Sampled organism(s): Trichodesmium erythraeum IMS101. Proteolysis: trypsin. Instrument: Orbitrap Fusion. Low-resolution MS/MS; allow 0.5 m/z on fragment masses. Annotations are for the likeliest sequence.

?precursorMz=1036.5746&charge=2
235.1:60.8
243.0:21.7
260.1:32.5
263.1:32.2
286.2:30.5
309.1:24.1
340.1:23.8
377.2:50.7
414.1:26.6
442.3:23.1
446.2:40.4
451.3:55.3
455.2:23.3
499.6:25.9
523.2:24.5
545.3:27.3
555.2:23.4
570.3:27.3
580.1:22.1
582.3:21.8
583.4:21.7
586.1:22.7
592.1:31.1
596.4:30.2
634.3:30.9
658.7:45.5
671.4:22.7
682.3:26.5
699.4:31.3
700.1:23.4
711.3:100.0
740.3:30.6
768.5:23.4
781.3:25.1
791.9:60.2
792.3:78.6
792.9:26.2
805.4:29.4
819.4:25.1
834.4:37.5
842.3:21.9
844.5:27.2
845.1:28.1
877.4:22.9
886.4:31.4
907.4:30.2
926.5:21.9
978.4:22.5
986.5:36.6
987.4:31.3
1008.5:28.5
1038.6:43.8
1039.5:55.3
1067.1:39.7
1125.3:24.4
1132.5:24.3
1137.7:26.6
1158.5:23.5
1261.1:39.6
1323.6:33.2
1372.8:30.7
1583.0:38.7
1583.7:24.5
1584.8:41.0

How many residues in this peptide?
Residues: 18.

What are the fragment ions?
260.1 → y2
446.2 → y4
545.3 → y5
658.7 → y6
1261.1 → y11
1583.0 → y14
792.3 → y14^2
263.1 → b2
377.2 → b3
570.3 → b5-NH3
235.1 → a2

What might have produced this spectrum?
DFNLPPQQFITILVADLK, 99%